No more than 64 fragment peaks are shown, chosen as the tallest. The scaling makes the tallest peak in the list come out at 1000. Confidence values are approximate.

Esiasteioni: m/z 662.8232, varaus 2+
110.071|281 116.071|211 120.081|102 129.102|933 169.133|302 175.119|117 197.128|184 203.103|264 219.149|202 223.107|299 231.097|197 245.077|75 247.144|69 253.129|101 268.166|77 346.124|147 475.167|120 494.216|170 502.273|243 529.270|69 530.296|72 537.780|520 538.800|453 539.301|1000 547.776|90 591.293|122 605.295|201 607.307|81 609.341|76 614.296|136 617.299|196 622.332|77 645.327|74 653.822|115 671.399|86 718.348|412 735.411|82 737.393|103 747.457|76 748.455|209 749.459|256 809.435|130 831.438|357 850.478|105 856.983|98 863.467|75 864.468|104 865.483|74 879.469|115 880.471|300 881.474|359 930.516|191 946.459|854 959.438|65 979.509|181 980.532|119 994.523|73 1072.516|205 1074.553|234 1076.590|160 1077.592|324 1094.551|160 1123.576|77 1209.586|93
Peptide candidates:
- SYKDLTDAQQR (90%)
Elemental formula: C55H89N17O21 | Monoisotopic mass: 1323.6419 Da | Matched intensity: 27% | Backbone bonds with an ion: 7 of 10 | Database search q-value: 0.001 | Source protein: Uncharacterized protein (Amuc_1426, B2UKX5) | Taxon: Akkermansia muciniphila | Neutral mass: 1323.632 Da | Cleavage: one end was not made by the enzyme | Residues the ladder does not order: S1-Y2, A8-Q10
Peaks accounted for: 175.119 -> y1+ | 223.107 -> a2+ | 502.273 -> y4+ | 529.270 -> y9-NH3++ | 537.780 -> y9++ | 607.307 -> b5+ | 617.299 -> y5+ | 653.822 -> prec-H2O++ | 718.348 -> y6+ | 831.438 -> y7+ | 946.459 -> y8+ | 1074.553 -> y9+

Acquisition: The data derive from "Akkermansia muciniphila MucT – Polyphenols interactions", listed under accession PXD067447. The analysed material came from Akkermansia muciniphila ATCC BAA-835. Cell pellets lysed by sonication in Tris buffer, proteins reduced, alkylated and trypsin digested; peptides analysed by nanoLC-MS/MS on an nLC1000 with an Orbitrap Exploris 480. The sample: strain: MucT (ATCC BAA-835); material: cells; medium: basal medium; treatment: vehicle control; time: 12 h. Cleaved with trypsin. These are HCD spectra acquired on Orbitrap Exploris 480.